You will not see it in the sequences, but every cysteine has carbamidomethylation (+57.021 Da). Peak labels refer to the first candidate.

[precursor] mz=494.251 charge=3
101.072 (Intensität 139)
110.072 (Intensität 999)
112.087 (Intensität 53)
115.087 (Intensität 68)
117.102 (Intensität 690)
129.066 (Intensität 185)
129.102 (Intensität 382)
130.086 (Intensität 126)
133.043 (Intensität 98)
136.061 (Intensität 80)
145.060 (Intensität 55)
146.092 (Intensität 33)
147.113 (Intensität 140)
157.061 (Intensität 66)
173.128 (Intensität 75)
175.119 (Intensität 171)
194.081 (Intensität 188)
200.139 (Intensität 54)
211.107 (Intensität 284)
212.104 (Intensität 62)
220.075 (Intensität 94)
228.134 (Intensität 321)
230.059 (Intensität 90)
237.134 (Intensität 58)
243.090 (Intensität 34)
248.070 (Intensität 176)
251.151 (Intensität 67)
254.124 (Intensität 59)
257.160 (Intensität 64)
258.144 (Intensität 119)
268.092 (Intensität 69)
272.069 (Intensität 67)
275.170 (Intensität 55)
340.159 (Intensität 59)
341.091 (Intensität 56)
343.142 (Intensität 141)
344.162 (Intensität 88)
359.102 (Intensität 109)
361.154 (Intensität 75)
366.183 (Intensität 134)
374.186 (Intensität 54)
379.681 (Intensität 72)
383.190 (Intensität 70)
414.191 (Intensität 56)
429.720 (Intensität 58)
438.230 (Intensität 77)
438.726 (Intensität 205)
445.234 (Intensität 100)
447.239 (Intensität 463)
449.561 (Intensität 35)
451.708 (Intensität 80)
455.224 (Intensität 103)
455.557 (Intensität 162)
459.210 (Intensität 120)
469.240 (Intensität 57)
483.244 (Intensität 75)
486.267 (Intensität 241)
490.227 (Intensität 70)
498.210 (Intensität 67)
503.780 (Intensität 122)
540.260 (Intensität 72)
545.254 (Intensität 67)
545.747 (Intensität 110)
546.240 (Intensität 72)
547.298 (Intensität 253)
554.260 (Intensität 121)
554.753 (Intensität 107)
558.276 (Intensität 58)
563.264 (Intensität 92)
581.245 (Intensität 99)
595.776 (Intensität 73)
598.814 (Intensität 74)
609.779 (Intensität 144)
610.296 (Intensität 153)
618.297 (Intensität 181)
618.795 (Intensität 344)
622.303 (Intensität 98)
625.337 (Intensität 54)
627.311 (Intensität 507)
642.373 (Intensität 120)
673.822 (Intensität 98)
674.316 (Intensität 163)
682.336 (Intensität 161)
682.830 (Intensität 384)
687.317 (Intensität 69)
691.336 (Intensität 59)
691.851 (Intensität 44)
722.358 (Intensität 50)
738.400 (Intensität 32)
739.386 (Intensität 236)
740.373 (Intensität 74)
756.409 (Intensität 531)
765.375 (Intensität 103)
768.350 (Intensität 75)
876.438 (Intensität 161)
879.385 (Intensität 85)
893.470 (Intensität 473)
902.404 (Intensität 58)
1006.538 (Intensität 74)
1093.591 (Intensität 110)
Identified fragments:
- y1 +K, 147.11
- y2 +Q, 275.17
- y4 +PN, 486.27
- y5 +R, 642.37
- y6 +N, 756.41
- y7 +H, 893.47
- y7++, 447.24
- y8++ +L, 503.78
- y9 +S, 1093.59
- y9++, 547.30
- y10++ +C, 627.31
- y11++ +Q, 691.34
- b2 +VQ, 228.13
- y1-H2O, 129.10
- y1-NH3, 130.09
- y2-H2O, 257.16
- y2-NH3, 258.14
- y4-NH3, 469.24
- y5-NH3, 625.34
- y6-NH3, 739.39
- y7-NH3, 876.44
- y7-NH3++, 438.73
- y10-NH3++, 618.80
- y11-H2O++, 682.34
- y11-NH3++, 682.83
- b2-NH3, 211.11
- a2, 200.14
- internal-PN, 212.10
- internal-CS-CO, 220.08
- internal-CS-H2O, 230.06
- internal-CS, 248.07
- internal-LH, 251.15
- internal-PNQ, 340.16
- internal-CSL-H2O, 343.14
- internal-CSL, 361.15
- internal-CSLH, 498.21
- Imm-Q, 101.07
- Imm-H, 110.07
- Imm-R-NH3, 112.09
- Imm-C(cam), 133.04
Ranking:
#1 VQCSLHNRPNQK (confident, 99%)
Modifications: only the fixed ones
Molecular formula: C60H101N23O19S
Calculated monoisotopic mass: 1479.7365 Da
Intensity explained: 58%
Bond coverage: 10 of 11
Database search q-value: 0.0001
Taxon: Neurospora crassa

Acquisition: Organism: Neurospora crassa. The sample: strain: FGSC 2489; genotype: wild type; medium: Vogel's salts, pre-grown on 2% sucrose; treatment: glucomannodextrins; dose: 2 mM; time: 2 minute. Protease used: trypsin. For these measurements the instrument was Q Exactive.